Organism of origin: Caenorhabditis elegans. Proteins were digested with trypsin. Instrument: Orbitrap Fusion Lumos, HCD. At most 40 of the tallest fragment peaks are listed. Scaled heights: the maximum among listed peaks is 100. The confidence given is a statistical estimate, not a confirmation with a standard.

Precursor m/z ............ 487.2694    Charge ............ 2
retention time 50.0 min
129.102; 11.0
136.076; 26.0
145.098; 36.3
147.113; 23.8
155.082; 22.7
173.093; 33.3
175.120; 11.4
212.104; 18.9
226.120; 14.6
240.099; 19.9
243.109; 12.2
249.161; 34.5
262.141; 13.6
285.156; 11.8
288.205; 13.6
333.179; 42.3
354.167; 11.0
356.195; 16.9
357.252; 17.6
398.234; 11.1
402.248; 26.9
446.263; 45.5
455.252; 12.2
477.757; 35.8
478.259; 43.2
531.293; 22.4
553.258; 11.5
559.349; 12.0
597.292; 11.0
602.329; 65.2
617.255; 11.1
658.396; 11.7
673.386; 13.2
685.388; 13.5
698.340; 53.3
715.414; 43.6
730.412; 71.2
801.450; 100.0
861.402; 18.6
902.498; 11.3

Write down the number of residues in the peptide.
It contains 10 residues.

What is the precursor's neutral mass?
Computed: 972.524 Da. Method: (m/z − 1.00728) × 2.

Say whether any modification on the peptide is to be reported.
The answer is no.

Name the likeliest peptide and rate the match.
#1 ATAGNIIADK, confident, 99%

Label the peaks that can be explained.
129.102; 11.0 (y1-H2O)
136.076; 26.0 (unassigned)
145.098; 36.3 (a2)
147.113; 23.8 (y1)
155.082; 22.7 (b2-H2O)
173.093; 33.3 (b2)
175.120; 11.4 (unassigned)
212.104; 18.9 (unassigned)
226.120; 14.6 (b3-H2O)
240.099; 19.9 (unassigned)
243.109; 12.2 (int AGN)
249.161; 34.5 (unassigned)
262.141; 13.6 (y2)
285.156; 11.8 (int GNI)
288.205; 13.6 (unassigned)
333.179; 42.3 (y3)
354.167; 11.0 (unassigned)
356.195; 16.9 (int AGNI)
357.252; 17.6 (unassigned)
398.234; 11.1 (unassigned)
402.248; 26.9 (unassigned)
446.263; 45.5 (y4)
455.252; 12.2 (unassigned)
477.757; 35.8 (unassigned)
478.259; 43.2 (unassigned)
531.293; 22.4 (unassigned)
553.258; 11.5 (unassigned)
559.349; 12.0 (y5)
597.292; 11.0 (unassigned)
602.329; 65.2 (unassigned)
617.255; 11.1 (unassigned)
658.396; 11.7 (unassigned)
673.386; 13.2 (y6)
685.388; 13.5 (unassigned)
698.340; 53.3 (unassigned)
715.414; 43.6 (unassigned)
730.412; 71.2 (y7)
801.450; 100.0 (y8)
861.402; 18.6 (unassigned)
902.498; 11.3 (y9)

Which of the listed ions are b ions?
b2.

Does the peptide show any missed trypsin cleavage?
None.